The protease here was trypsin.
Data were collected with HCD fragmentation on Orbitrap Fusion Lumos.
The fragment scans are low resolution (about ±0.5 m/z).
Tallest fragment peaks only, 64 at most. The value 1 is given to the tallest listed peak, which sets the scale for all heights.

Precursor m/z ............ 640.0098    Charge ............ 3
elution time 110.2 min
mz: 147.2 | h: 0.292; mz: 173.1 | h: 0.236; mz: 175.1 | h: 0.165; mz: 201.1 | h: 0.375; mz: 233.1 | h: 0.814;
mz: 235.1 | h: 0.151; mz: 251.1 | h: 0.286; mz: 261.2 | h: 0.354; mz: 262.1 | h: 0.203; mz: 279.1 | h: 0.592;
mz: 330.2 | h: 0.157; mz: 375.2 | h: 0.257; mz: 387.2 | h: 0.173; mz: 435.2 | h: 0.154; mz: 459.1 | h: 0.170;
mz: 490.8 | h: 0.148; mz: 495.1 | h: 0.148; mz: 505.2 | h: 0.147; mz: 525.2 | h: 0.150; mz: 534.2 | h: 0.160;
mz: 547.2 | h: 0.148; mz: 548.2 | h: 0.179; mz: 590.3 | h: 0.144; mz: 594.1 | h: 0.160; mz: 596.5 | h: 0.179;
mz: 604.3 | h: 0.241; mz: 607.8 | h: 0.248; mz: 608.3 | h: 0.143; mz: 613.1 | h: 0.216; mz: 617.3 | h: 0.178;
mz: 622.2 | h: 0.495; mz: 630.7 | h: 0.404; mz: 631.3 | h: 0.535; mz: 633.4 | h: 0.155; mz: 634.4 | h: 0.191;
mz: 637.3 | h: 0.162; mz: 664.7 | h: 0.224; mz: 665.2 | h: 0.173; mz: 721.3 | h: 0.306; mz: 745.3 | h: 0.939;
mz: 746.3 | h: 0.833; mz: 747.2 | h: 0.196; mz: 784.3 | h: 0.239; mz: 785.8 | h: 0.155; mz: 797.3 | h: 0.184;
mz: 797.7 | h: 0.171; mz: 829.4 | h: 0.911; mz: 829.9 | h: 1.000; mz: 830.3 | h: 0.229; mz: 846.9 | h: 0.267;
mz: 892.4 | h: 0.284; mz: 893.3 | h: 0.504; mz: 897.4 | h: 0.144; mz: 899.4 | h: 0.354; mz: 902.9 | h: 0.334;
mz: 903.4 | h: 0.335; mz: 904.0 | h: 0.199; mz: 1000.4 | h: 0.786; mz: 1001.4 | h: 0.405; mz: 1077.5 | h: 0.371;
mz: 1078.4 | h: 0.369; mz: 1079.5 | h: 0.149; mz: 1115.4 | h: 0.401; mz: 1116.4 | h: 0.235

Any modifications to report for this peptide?
Reportable modification: yes; oxidation on M10.

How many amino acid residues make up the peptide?
Its length is 16 residues.

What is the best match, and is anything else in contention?
IFSELNSTEM(ox)HLIIVR
Posterior probability: 0.99

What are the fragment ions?
175.1 y1; 387.2 y3; 897.4 y7; 607.8 y10²⁺; 664.7 y11²⁺; 721.3 y12²⁺; 785.8 y13²⁺; 829.9 y14²⁺; 903.4 y15²⁺; 261.2 b2; 590.3 b5; 892.4 b8; 330.2 b3-H2O; 459.1 b4-H2O; 233.1 a2; 596.5 y5-NH3 or y15-H2O³⁺; 634.4 precursor-H2O³⁺

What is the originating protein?
Coiled-coil and C2 domain-containing protein 1B (Cc2d1b, Q8BRN9), residues 682 to 697.

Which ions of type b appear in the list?
b2, b5 and b8.